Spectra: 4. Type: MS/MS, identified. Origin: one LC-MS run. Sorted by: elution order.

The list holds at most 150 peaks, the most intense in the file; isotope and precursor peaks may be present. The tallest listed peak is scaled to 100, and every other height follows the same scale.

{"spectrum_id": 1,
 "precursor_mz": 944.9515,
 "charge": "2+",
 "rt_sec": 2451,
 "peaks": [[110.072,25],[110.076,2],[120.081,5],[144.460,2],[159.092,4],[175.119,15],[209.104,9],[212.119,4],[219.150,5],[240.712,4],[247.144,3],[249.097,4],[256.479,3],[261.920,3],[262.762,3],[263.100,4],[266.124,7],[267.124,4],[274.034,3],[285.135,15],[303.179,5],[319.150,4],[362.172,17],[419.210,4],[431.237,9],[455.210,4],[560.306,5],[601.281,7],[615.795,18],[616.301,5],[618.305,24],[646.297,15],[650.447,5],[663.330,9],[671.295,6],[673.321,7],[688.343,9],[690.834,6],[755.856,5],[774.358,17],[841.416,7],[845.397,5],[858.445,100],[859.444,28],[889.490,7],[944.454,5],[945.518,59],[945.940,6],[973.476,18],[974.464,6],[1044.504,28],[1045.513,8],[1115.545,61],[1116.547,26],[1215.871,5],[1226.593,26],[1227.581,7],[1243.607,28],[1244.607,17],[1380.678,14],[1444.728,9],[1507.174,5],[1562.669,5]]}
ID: VFDFHQAADGIQEQQR
Match probability: 0.99
Mass error: +1.1 ppm
Share of listed intensity explained: 71%
Fragment annotation: {"175.119": "y1+", "303.179": "y2+", "431.237": "y3+", "688.343": "y5+", "858.445": "y7+", "973.476": "y8+", "1044.504": "y9+", "1115.545": "y10+", "1243.607": "y11+", "1380.678": "y12+", "690.834": "y12++", "247.144": "b2+", "362.172": "b3+", "646.297": "b5+", "774.358": "b6+", "845.397": "b7+", "601.281": "b11++", "841.416": "y7-NH3+", "1226.593": "y11-NH3+", "755.856": "y13-NH3++", "219.150": "a2+", "618.305": "a5+", "266.124": "HQ internal", "285.135": "FH internal", "110.072": "H immonium", "120.081": "F immonium", "859.444": "y7+ M+1", "1045.513": "y9+ M+1", "1116.547": "y10+ M+1", "1244.607": "y11+ M+1"}

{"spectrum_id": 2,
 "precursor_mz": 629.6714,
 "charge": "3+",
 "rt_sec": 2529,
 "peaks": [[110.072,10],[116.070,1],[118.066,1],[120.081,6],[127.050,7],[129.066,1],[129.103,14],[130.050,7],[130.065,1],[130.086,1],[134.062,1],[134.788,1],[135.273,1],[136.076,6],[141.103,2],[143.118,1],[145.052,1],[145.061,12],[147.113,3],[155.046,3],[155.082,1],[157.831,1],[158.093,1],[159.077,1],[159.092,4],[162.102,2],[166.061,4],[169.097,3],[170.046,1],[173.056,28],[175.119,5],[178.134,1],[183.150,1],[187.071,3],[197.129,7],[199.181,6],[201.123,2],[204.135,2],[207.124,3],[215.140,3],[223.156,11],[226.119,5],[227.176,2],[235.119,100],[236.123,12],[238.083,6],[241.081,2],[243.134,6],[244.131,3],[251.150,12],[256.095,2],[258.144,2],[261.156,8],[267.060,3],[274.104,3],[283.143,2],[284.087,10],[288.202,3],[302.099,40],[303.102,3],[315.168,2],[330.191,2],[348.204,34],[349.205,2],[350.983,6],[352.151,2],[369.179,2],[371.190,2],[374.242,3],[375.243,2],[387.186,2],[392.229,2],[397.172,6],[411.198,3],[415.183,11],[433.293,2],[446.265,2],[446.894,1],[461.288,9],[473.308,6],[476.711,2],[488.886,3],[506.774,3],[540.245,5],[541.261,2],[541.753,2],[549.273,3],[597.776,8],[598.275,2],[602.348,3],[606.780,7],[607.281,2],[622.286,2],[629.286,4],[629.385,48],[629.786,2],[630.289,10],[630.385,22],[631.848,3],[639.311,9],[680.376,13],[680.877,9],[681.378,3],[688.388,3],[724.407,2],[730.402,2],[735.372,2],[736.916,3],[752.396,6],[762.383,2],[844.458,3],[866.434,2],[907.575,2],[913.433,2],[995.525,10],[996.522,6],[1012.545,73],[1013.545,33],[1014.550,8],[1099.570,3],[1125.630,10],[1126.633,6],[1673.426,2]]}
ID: DGEIIPHIPANQEVLNK
Match probability: 0.99
Mass error: +1.4 ppm
Share of listed intensity explained: 70%
Fragment annotation: {"147.113": "y1+", "261.156": "y2+", "374.242": "y3+", "473.308": "y4+", "602.348": "y5+", "730.402": "y6+", "844.458": "y7+", "1012.545": "y9+", "506.774": "y9++", "1125.630": "y10+", "631.848": "y11++", "680.376": "y12++", "736.916": "y13++", "173.056": "b2+", "302.099": "b3+", "415.183": "b4+", "762.383": "b7+", "129.103": "y1-H2O+", "130.086": "y1-NH3+", "244.131": "y2-NH3+", "995.525": "y9-NH3+", "155.046": "b2-H2O+", "284.087": "b3-H2O+", "397.172": "b4-H2O+", "145.061": "a2+", "274.104": "a3+", "387.186": "a4+", "141.103": "PA-CO internal", "159.077": "GE-CO internal", "169.097": "PA internal", "187.071": "GE internal", "199.181": "II-CO internal", "207.124": "PH-CO internal", "215.140": "EI-CO internal", "223.156": "HI-CO internal", "227.176": "II internal", "235.119": "PH internal", "243.134": "EI internal", "251.150": "HI internal", "283.143": "PAN internal", "348.204": "IPH internal", "411.198": "PANQ internal", "461.288": "IIPH internal", "540.245": "PANQE internal", "639.311": "PANQEV internal", "110.072": "H immonium", "236.123": "PH internal M+1", "303.102": "b3+ M+1", "349.205": "IPH internal M+1", "375.243": "y3+ M+1", "680.877": "y12++ M+1", "681.378": "y12++ M+2", "996.522": "y9-NH3+ M+1", "1013.545": "y9+ M+1", "1014.550": "y9+ M+2", "1126.633": "y10+ M+1"}

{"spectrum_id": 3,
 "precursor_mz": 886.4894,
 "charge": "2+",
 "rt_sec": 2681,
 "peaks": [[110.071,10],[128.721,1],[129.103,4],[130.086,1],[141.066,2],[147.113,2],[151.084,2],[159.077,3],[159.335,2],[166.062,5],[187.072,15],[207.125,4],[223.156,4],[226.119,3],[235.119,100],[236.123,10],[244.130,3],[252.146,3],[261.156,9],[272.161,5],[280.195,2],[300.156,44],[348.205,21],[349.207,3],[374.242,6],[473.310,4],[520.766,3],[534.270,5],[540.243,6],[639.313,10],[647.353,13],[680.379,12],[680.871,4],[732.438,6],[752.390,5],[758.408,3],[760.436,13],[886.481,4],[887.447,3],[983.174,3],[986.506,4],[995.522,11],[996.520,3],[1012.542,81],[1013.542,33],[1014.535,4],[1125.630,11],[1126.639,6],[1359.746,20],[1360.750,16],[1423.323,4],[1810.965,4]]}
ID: GEIIPHIPANQEVLNK
Match probability: 0.99
Mass error: +0.8 ppm
Share of listed intensity explained: 88%
Fragment annotation: {"147.113": "y1+", "261.156": "y2+", "374.242": "y3+", "473.310": "y4+", "1012.542": "y9+", "1125.630": "y10+", "1359.746": "y12+", "680.379": "y12++", "187.072": "b2+", "300.156": "b3+", "647.353": "b6+", "760.436": "b7+", "129.103": "y1-H2O+", "130.086": "y1-NH3+", "244.130": "y2-NH3+", "995.522": "y9-NH3+", "159.077": "a2+", "272.161": "a3+", "732.438": "a7+", "207.125": "PH-CO internal", "235.119": "PH internal", "348.205": "IPH internal", "540.243": "PANQE internal", "639.313": "PANQEV internal", "110.071": "H immonium", "236.123": "PH internal M+1", "349.207": "IPH internal M+1", "996.520": "y9-NH3+ M+1", "1013.542": "y9+ M+1", "1126.639": "y10+ M+1", "1360.750": "y12+ M+1"}

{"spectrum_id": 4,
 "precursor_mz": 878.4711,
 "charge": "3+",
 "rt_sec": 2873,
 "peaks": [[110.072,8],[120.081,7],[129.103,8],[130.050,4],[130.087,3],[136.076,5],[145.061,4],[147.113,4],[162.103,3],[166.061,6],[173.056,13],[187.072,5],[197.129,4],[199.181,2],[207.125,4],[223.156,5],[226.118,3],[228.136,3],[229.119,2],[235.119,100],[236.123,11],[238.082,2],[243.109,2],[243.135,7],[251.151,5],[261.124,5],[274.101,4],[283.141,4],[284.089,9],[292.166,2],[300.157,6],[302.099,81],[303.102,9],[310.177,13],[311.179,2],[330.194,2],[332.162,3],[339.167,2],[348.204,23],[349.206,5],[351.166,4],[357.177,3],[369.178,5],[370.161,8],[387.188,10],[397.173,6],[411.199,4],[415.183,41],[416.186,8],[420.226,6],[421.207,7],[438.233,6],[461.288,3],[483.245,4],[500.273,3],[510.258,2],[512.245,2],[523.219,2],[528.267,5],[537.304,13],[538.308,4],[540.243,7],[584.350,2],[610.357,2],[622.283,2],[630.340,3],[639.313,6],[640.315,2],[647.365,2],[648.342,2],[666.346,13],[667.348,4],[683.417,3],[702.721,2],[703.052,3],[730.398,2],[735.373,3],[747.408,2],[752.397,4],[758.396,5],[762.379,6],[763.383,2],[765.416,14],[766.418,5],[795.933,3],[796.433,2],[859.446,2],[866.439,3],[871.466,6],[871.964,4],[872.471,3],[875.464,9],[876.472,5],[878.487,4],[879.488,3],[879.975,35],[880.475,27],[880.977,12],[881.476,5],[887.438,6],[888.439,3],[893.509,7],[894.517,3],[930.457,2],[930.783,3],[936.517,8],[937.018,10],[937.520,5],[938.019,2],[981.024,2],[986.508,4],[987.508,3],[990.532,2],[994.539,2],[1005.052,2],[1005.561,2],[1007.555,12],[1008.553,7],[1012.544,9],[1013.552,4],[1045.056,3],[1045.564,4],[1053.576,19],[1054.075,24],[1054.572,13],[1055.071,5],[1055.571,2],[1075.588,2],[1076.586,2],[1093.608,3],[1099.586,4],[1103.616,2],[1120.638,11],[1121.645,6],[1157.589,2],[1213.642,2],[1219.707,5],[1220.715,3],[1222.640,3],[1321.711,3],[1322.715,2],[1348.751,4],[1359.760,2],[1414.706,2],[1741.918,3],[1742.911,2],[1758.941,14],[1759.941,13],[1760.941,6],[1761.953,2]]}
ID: DGEIIPHIPANQEVLNKVEVQYK
Match probability: 0.99
Mass error: +2.1 ppm
Share of listed intensity explained: 76%
Fragment annotation: {"147.113": "y1+", "310.177": "y2+", "438.233": "y3+", "537.304": "y4+", "666.346": "y5+", "765.416": "y6+", "893.509": "y7+", "1007.555": "y8+", "1120.638": "y9+", "1219.707": "y10+", "610.357": "y10++", "1348.751": "y11+", "795.933": "y13++", "1758.941": "y15+", "936.517": "y16++", "1005.052": "y17++", "1053.576": "y18++", "173.056": "b2+", "302.099": "b3+", "415.183": "b4+", "528.267": "b5+", "762.379": "b7+", "875.464": "b8+", "1157.589": "b11+", "1414.706": "b13+", "129.103": "y1-H2O+", "130.087": "y1-NH3+", "292.166": "y2-H2O+", "420.226": "y3-H2O+", "421.207": "y3-NH3+", "648.342": "y5-H2O+", "747.408": "y6-H2O+", "990.532": "y8-NH3+", "1103.616": "y9-NH3+", "730.398": "y12-NH3++", "1741.918": "y15-NH3+", "871.466": "y15-NH3++", "1045.056": "y18-NH3++", "284.089": "b3-H2O+", "397.173": "b4-H2O+", "510.258": "b5-H2O+", "145.061": "a2+", "274.101": "a3+", "387.188": "a4+", "500.273": "a5+", "187.072": "GE internal", "207.125": "PH-CO internal", "223.156": "HI-CO internal", "228.136": "LN internal", "229.119": "EV internal", "235.119": "PH internal", "243.109": "NQ internal", "243.135": "EI internal", "251.151": "HI internal", "283.141": "PAN internal", "300.157": "GEI internal", "339.167": "QEV-H2O internal", "348.204": "IPH internal", "357.177": "QEV internal", "411.199": "PANQ internal", "461.288": "IIPH internal", "540.243": "PANQE internal", "630.340": "PHIPAN internal", "639.313": "PANQEV internal", "110.072": "H immonium", "136.076": "Y immonium", "236.123": "PH internal M+1", "303.102": "b3+ M+1", "311.179": "y2+ M+1", "349.206": "IPH internal M+1", "416.186": "b4+ M+1", "538.308": "y4+ M+1", "640.315": "PANQEV internal M+1", "667.348": "y5+ M+1", "763.383": "b7+ M+1", "766.418": "y6+ M+1", "796.433": "y13++ M+1", "871.964": "y15-NH3++ M+1", "872.471": "y15-NH3++ M+2", "876.472": "b8+ M+1", "894.517": "y7+ M+1", "937.018": "y16++ M+1", "937.520": "y16++ M+2", "938.019": "y16++ M+3", "1005.561": "y17++ M+1", "1008.553": "y8+ M+1", "1045.564": "y18-NH3++ M+1", "1054.075": "y18++ M+1", "1054.572": "y18++ M+2", "1055.071": "y18++ M+3", "1121.645": "y9+ M+1", "1220.715": "y10+ M+1", "1742.911": "y15-NH3+ M+1", "1759.941": "y15+ M+1", "1760.941": "y15+ M+2", "1761.953": "y15+ M+3"}

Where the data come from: The sample originates from Homo sapiens. Note that fragmentation was by HCD.